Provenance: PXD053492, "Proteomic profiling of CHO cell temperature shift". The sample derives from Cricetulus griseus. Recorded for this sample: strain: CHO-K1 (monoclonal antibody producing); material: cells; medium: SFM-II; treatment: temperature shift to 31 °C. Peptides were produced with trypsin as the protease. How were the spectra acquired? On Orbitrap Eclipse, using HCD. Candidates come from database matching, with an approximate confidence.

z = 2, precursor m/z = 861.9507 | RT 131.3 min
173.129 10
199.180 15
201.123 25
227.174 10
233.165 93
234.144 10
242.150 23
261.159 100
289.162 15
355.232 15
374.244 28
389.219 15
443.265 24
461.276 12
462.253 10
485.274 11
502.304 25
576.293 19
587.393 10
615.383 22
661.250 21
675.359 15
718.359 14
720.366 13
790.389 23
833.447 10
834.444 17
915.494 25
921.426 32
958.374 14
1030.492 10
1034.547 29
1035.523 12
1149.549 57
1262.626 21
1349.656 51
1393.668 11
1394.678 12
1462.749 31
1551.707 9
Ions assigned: 173.129 -> int. IS-CO | 199.180 -> int. II-CO | 201.123 -> int. IS | 227.174 -> int. II | 233.165 -> a2 | 234.144 -> y2 | 261.159 -> b2 | 374.244 -> b3 | 443.265 -> b4-H2O | 461.276 -> b4 | 462.253 -> y4 | 576.293 -> y5 | 675.359 -> y6 | 790.389 -> y7 | 915.494 -> b8-H2O | 921.426 -> y8 | 1149.549 -> y10 | 1262.626 -> y11 | 1349.656 -> y12 | 1462.749 -> y13
Proposed sequence: FIISIDLMDVNLDSK, 0.99
Modifications: none
Molecular formula: C77H127N17O25S
Calculated mass: 1721.8910 Da
Error: -2.4 ppm
Protein: Ribonuclease P 40 subunit (Rpp40, G3GZ25)
Measured neutral mass: 1721.887 Da
Order taken from the database: F1-I2, D6-L7, L12-D13, S14-K15